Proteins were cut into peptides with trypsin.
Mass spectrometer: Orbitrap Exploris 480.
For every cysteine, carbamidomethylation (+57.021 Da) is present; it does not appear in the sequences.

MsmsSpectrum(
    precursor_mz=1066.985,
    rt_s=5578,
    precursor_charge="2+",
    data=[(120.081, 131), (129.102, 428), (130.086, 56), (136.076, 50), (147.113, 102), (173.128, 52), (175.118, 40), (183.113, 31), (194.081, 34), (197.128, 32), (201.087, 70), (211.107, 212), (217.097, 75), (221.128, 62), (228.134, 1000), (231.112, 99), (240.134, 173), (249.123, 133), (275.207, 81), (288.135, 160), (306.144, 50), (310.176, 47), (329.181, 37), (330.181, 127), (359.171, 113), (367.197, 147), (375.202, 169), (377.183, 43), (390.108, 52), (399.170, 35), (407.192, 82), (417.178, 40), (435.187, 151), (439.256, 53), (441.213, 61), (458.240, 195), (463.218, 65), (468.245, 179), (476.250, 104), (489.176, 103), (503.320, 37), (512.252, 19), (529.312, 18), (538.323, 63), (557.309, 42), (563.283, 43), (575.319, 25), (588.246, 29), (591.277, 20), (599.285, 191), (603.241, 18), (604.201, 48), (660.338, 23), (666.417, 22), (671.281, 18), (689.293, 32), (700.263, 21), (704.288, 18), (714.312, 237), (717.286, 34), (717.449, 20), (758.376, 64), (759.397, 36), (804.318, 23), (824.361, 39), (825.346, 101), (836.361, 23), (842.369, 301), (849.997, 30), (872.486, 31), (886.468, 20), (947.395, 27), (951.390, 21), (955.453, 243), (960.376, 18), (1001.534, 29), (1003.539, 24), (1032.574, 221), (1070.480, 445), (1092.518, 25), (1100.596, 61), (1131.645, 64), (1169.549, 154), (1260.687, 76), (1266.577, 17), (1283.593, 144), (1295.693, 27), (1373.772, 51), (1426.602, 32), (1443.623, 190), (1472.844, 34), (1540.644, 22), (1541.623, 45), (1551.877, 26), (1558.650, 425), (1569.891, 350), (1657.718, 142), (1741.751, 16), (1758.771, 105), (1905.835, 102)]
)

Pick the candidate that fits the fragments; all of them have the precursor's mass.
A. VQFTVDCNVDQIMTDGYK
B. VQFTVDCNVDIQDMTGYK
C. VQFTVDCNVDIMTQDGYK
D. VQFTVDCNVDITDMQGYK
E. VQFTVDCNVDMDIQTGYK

Choice B, VQFTVDCNVDIQDMTGYK.

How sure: near certain, 99%
Fragment ions:
120.081	Imm-F
129.102	y1-H2O
130.086	y1-NH3
136.076	Imm-Y
147.113	y1
211.107	b2-NH3
221.128	internal FT-CO
228.134	b2
231.112	internal FT-H2O
249.123	internal FT
310.176	y2
359.171	internal QFT-H2O
367.197	y3
375.202	b3
377.183	internal QFT
390.108	internal DCN
458.240	b4-H2O
463.218	internal FTVD
468.245	y4
476.250	b4
489.176	internal VDCN
557.309	b5-H2O
575.319	b5
599.285	y5
714.312	y6
824.361	y7-H2O
825.346	y7-NH3
842.369	y7
947.395	b8-NH3
955.453	y8
1070.480	y9
1169.549	y10
1266.577	y11-NH3
1283.593	y11
1426.602	y12-NH3
1443.623	y12
1540.644	y13-H2O
1541.623	y13-NH3
1558.650	y13
1657.718	y14
1741.751	y15-NH3
1758.771	y15
1905.835	y16